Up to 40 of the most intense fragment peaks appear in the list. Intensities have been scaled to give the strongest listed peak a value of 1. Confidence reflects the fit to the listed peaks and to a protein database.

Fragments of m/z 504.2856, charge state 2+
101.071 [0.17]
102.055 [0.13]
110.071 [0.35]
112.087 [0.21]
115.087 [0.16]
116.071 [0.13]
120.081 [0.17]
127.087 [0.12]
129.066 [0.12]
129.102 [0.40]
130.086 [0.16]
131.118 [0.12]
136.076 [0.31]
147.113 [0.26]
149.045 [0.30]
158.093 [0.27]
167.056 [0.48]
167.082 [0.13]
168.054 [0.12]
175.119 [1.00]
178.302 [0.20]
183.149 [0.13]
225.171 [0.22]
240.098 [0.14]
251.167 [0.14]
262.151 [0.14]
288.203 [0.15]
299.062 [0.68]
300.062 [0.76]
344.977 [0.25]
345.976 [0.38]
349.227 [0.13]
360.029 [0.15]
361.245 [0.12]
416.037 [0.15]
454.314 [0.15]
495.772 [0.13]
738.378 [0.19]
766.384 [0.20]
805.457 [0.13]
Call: RIAIYSER (90%)
Calculated mass: 1006.5560 Da
Mass error: +0.7 ppm
Matched intensity: 25%
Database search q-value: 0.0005
Organism: Scylla paramamosain
Precursor neutral mass: 1006.557 Da
Residues the ladder does not order: R1-I2, A3-I4, Y5-E7
Peak annotations: 102.06 immonium E, 112.09 immonium R-NH3, 136.08 immonium Y, 158.09 y1-NH3, 175.12 y1, 454.31 b4, 495.77 prec-NH3²⁺, 738.38 y6

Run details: Organism: Scylla paramamosain. Gill proteins extracted with 8 M urea and sonication, cleaned up, separated by SDS-PAGE in five fractions, in-gel trypsin digestion, fractions pooled; C18 nanoLC with 194 min gradient on Orbitrap Fusion Lumos, DDA HCD; MaxQuant LFQ. The sample was digested using trypsin. For these measurements the instrument was Orbitrap Fusion Lumos and fragmentation was done by HCD.